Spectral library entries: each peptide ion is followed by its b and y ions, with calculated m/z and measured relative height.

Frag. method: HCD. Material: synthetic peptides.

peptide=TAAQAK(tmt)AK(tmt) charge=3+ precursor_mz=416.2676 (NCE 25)
mass=173.092, height=0.34 b2
mass=244.129, height=0.07 b3
mass=372.188, height=0.03 b4
mass=376.276, height=0.12 y1
mass=400.745, height=0.01 b6^2+
mass=402.789, height=0.36 y3^2+
mass=438.308, height=0.76 y4^2+
mass=443.225, height=0.02 b5
mass=447.313, height=0.26 y2
mass=502.337, height=0.52 y5^2+
mass=537.855, height=1.00 y6^2+
mass=573.374, height=0.08 y7^2+

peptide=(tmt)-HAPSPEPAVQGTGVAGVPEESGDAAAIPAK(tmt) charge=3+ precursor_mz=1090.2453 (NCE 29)
mass=268.163, height=0.01 b3^2+
mass=367.229, height=0.04 b1
mass=376.276, height=0.09 y1
mass=424.727, height=0.03 b6^2+
mass=438.266, height=0.12 b2
mass=447.313, height=0.01 y2
mass=508.772, height=0.12 b8^2+
mass=544.366, height=1.00 y3
mass=558.306, height=0.09 b9^2+
mass=622.351, height=0.20 b4
mass=650.846, height=0.07 b11^2+
mass=657.450, height=0.15 y4
mass=701.370, height=0.07 b12^2+
mass=728.487, height=0.13 y5
mass=729.881, height=0.23 b13^2+
mass=742.893, height=0.07 y13^2+
mass=779.415, height=0.17 b14^2+
mass=799.524, height=0.09 y6
mass=814.933, height=0.15 b15^2+
mass=843.444, height=0.24 b16^2+
mass=848.446, height=0.25 b6
mass=870.561, height=0.09 y7
mass=892.978, height=0.08 b17^2+
mass=985.588, height=0.01 y8
mass=1016.536, height=0.08 b8
mass=1042.609, height=0.04 y9
mass=1115.605, height=0.20 b9
mass=1129.641, height=0.05 y10
mass=1200.087, height=0.01 b23^2+
mass=1235.606, height=0.01 b24^2+
mass=1243.663, height=0.11 b10
mass=1258.684, height=0.04 y11
mass=1271.125, height=0.01 b25^2+
mass=1300.685, height=0.03 b11
mass=1306.643, height=0.03 b26^2+
mass=1401.732, height=0.01 b12
mass=1484.779, height=0.43 y13
mass=1557.822, height=0.05 b14
mass=1628.859, height=0.03 b15
mass=1640.869, height=0.04 y15
mass=1685.881, height=0.04 b16
mass=1711.906, height=0.03 y16
mass=1784.949, height=0.13 b17

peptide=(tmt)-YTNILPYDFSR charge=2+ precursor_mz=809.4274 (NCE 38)
mass=175.119, height=0.28 y1
mass=262.151, height=0.06 y2
mass=393.234, height=0.28 b1
mass=409.219, height=1.00 y3
mass=494.281, height=0.14 b2
mass=524.246, height=0.05 y4
mass=608.324, height=0.57 b3
mass=687.310, height=0.03 y5
mass=721.408, height=0.63 b4
mass=784.362, height=0.34 y6
mass=834.492, height=0.52 b5
mass=897.446, height=0.16 y7
mass=1010.531, height=0.07 y8
mass=1094.608, height=0.04 b7
mass=1124.573, height=0.09 y9
mass=1209.635, height=0.13 b8
mass=1225.621, height=0.16 y10

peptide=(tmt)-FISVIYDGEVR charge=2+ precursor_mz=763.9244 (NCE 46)
mass=175.119, height=0.86 y1
mass=274.187, height=1.00 y2
mass=377.239, height=0.78 b1
mass=460.251, height=0.94 y4
mass=490.323, height=0.35 b2
mass=575.278, height=0.06 y5
mass=577.355, height=0.70 b3
mass=676.423, height=0.39 b4
mass=738.342, height=0.04 y6
mass=789.507, height=0.16 b5
mass=851.426, height=0.04 y7
mass=950.494, height=0.02 y8
mass=952.570, height=0.02 b6
mass=1037.526, height=0.06 y9
mass=1067.597, height=0.03 b7
mass=1124.619, height=0.01 b8
mass=1150.610, height=0.03 y10

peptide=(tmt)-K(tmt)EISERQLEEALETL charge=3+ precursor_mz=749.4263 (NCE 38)
mass=132.102, height=0.35 y1
mass=233.150, height=0.60 y2
mass=294.218, height=0.04 b1^2+
mass=358.739, height=0.18 b2^2+
mass=415.281, height=0.08 b3^2+
mass=458.797, height=0.02 b4^2+
mass=523.318, height=0.04 b5^2+
mass=587.428, height=0.08 b1
mass=601.369, height=0.10 b6^2+
mass=665.398, height=0.05 b7^2+
mass=716.471, height=0.08 b2
mass=721.940, height=0.11 b8^2+
mass=786.461, height=0.24 b9^2+
mass=829.555, height=0.01 b3
mass=850.983, height=1.00 b10^2+
mass=886.501, height=0.93 b11^2+
mass=943.043, height=0.32 b12^2+
mass=1007.565, height=0.29 b13^2+
mass=1045.629, height=0.04 b5
mass=1058.089, height=0.02 b14^2+

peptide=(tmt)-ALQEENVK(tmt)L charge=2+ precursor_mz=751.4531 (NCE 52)
mass=301.207, height=1.00 b1
mass=414.291, height=0.40 b2
mass=489.360, height=0.07 y2
mass=542.350, height=0.23 b3
mass=588.428, height=0.02 y3
mass=671.393, height=0.13 b4
mass=800.435, height=0.07 b5
mass=914.478, height=0.04 b6

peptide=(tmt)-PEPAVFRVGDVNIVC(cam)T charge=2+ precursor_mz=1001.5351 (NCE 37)
mass=280.096, height=0.29 y2
mass=379.165, height=0.03 y3
mass=456.266, height=0.82 b2
mass=553.318, height=0.03 b3
mass=563.335, height=0.02 b8^2+
mass=624.355, height=0.14 b4
mass=649.359, height=1.00 b10^2+
mass=698.893, height=0.03 b11^2+
mass=723.424, height=0.29 b5
mass=755.914, height=0.86 b12^2+
mass=812.456, height=0.44 b13^2+
mass=861.991, height=0.32 b14^2+
mass=870.492, height=0.13 b6
mass=942.006, height=0.10 b15^2+
mass=1132.578, height=0.03 y10
mass=1279.646, height=0.05 y11
mass=1297.710, height=0.05 b10
mass=1510.822, height=0.05 b12
mass=1546.805, height=0.20 y14

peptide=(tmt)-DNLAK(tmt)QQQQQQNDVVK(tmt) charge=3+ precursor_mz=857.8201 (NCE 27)
mass=345.197, height=0.60 b1
mass=376.276, height=0.99 y1
mass=459.240, height=0.12 b2
mass=466.274, height=0.04 y6^2+
mass=475.344, height=0.64 y2
mass=500.813, height=0.36 b5^2+
mass=530.303, height=0.08 y7^2+
mass=564.843, height=0.35 b6^2+
mass=572.324, height=0.17 b3
mass=574.413, height=1.00 y3
mass=594.333, height=0.05 y8^2+
mass=628.872, height=0.44 b7^2+
mass=658.362, height=0.06 y9^2+
mass=689.440, height=0.26 y4
mass=692.901, height=0.75 b8^2+
mass=722.391, height=0.05 y10^2+
mass=756.930, height=0.80 b9^2+
mass=786.421, height=0.07 y11^2+
mass=803.482, height=0.50 y5
mass=820.960, height=1.00 b10^2+
mass=884.989, height=0.59 b11^2+
mass=931.541, height=0.25 y6
mass=942.010, height=0.24 b12^2+
mass=965.050, height=0.14 y12^2+
mass=999.524, height=0.64 b13^2+
mass=1049.058, height=0.31 b14^2+
mass=1059.600, height=0.14 y7
mass=1098.592, height=0.32 b15^2+
mass=1128.678, height=0.04 b6
mass=1187.658, height=0.08 y8
mass=1315.717, height=0.05 y9

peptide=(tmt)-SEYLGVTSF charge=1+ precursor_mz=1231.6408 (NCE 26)
mass=317.202, height=0.04 b1
mass=446.245, height=0.19 b2
mass=609.308, height=0.36 b3
mass=623.340, height=0.01 y6
mass=722.392, height=0.58 b4
mass=779.414, height=0.50 b5
mass=786.403, height=0.02 y7
mass=878.482, height=1.00 b6
mass=979.530, height=0.48 b7
mass=1066.562, height=0.27 b8

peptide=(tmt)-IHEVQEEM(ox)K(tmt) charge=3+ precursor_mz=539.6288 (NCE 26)
mass=240.660, height=0.03 b2^2+
mass=262.159, height=0.08 y2^2+
mass=305.182, height=0.32 b3^2+
mass=326.681, height=0.08 y3^2+
mass=343.254, height=0.02 b1
mass=354.716, height=0.37 b4^2+
mass=376.276, height=0.32 y1
mass=391.202, height=0.05 y4^2+
mass=418.745, height=1.00 b5^2+
mass=455.231, height=0.27 y5^2+
mass=480.313, height=0.15 b2
mass=483.266, height=0.82 b6^2+
mass=504.765, height=0.07 y6^2+
mass=523.311, height=0.44 y2
mass=547.788, height=0.61 b7^2+
mass=569.287, height=0.01 y7^2+
mass=609.356, height=0.32 b3
mass=621.305, height=0.18 b8^2+
mass=652.354, height=0.42 y3
mass=708.424, height=0.59 b4
mass=781.396, height=0.46 y4
mass=836.483, height=0.19 b5
mass=909.455, height=0.16 y5
mass=965.525, height=0.07 b6
mass=1094.568, height=0.02 b7

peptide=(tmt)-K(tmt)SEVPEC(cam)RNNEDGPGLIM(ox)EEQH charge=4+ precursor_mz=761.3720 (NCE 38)
mass=156.077, height=1.00 y1
mass=284.135, height=0.06 y2
mass=294.218, height=0.04 b1^2+
mass=337.734, height=0.02 b2^2+
mass=402.255, height=0.43 b3^2+
mass=413.178, height=0.05 y3
mass=451.789, height=0.23 b4^2+
mass=482.271, height=0.03 b8^3+
mass=500.316, height=0.02 b5^2+
mass=542.221, height=0.04 y4
mass=558.300, height=0.01 b10^3+
mass=564.837, height=0.13 b6^2+
mass=587.428, height=0.04 b1
mass=601.314, height=0.04 b11^3+
mass=639.656, height=0.50 b12^3+
mass=644.852, height=0.02 b7^2+
mass=658.663, height=0.15 b13^3+
mass=689.256, height=0.04 y5
mass=691.014, height=0.06 b14^3+
mass=710.021, height=0.66 b15^3+
mass=722.903, height=0.02 b8^2+
mass=747.716, height=0.42 b16^3+
mass=785.411, height=0.11 b17^3+
mass=802.340, height=0.02 y6
mass=803.503, height=0.07 b3
mass=834.422, height=0.03 b18^3+
mass=836.946, height=0.02 b10^2+
mass=901.467, height=0.03 b11^2+
mass=902.571, height=0.07 b4
mass=958.980, height=0.26 b12^2+
mass=987.491, height=0.12 b13^2+
mass=1036.018, height=0.01 b14^2+
mass=1064.528, height=0.25 b15^2+
mass=1121.070, height=0.19 b16^2+
mass=1126.520, height=0.02 y10
mass=1128.667, height=0.02 b6
mass=1177.612, height=0.04 b17^2+

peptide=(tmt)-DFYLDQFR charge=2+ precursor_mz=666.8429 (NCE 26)
mass=175.119, height=0.18 y1
mass=322.187, height=0.03 y2
mass=345.197, height=0.20 b1
mass=450.246, height=0.99 y3
mass=492.266, height=0.07 b2
mass=565.273, height=0.03 y4
mass=655.329, height=0.12 b3
mass=678.357, height=0.04 y5
mass=768.413, height=0.15 b4
mass=841.420, height=0.07 y6
mass=883.440, height=1.00 b5
mass=988.489, height=0.20 y7
mass=1011.498, height=0.20 b6
mass=1158.567, height=0.12 b7

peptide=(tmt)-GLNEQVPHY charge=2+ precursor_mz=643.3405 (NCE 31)
mass=287.192, height=0.03 b1
mass=319.140, height=0.38 y2
mass=400.276, height=0.08 b2
mass=416.193, height=0.82 y3
mass=514.319, height=0.12 b3
mass=552.804, height=0.13 b8^2+
mass=771.420, height=1.00 b5
mass=870.488, height=0.76 b6